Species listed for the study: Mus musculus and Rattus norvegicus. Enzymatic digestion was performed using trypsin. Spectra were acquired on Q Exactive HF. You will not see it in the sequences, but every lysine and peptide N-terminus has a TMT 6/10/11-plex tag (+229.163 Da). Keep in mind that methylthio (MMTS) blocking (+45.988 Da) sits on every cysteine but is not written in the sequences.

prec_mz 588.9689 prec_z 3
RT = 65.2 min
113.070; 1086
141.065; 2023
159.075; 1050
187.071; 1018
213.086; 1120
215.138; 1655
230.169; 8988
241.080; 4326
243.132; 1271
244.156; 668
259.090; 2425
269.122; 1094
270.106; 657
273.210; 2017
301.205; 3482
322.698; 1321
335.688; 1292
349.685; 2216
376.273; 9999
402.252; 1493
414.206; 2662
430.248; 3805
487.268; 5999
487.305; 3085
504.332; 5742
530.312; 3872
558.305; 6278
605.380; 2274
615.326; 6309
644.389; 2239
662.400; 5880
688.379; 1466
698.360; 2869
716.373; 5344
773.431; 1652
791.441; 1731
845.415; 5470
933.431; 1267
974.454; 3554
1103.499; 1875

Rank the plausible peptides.
AEGAGTEEEGTQK - 99%

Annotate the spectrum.
141.065: internal GT-H2O
159.075: internal GT
187.071: internal EG
230.169: whole tag
241.080: internal EE-H2O
244.156: y2-NH3²⁺
259.090: internal EE
273.210: a1
301.205: b1
322.698: y4-H2O²⁺
376.273: y1
402.252: a2
430.248: b2
487.268: b3
487.305: y2-NH3
504.332: y2
530.312: a4
558.305: b4
605.380: y3
615.326: b5
644.389: y4-H2O
662.400: y4
688.379: a6
698.360: b6-H2O
716.373: b6
773.431: y5-H2O
791.441: y5
845.415: b7
974.454: b8
1103.499: b9

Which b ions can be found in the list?
b1, b2, b3, b4, b5, b6, b7, b8 and b9.

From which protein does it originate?
Brain acid soluble protein 1 (Basp1, Q05175, Rattus norvegicus), residues 26 to 38.

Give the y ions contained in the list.
y1, y2, y3, y4 and y5.